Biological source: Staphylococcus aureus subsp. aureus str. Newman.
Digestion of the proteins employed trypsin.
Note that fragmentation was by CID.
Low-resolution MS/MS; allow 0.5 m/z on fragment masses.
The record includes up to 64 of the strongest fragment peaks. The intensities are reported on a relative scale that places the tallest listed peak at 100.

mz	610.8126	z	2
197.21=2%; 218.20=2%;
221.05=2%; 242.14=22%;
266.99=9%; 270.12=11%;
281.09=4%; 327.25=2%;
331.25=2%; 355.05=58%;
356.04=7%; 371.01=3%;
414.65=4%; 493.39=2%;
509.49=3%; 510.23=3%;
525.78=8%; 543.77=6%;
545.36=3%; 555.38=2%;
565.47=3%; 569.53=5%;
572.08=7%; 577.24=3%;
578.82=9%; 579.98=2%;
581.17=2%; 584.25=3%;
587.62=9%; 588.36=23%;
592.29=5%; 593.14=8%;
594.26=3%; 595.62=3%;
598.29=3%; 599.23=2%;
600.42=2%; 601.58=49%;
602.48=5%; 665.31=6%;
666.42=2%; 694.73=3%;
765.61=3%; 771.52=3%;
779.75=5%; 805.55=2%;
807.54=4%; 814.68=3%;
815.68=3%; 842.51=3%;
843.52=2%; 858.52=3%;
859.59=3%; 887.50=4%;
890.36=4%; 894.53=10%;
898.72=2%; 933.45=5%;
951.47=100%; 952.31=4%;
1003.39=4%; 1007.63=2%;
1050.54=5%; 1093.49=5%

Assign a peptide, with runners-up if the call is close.
[Carbamidomethyl]-LVGSM[Oxidation]DDVIAK - good, 85%

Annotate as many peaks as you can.
y2 218.20
a2 242.14
b2 270.12
b3 327.25
y3 331.25
y10++ 525.78
y5 545.36
p-H2O++ 601.58
b8 890.36
y8 894.53
y9-H2O 933.45
y9 951.47
y9 iso1 952.31
b9 1003.39
y10 1050.54

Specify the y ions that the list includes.
y2, y3, y5, y8, y9 and y10.

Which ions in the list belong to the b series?
b2, b3, b8 and b9.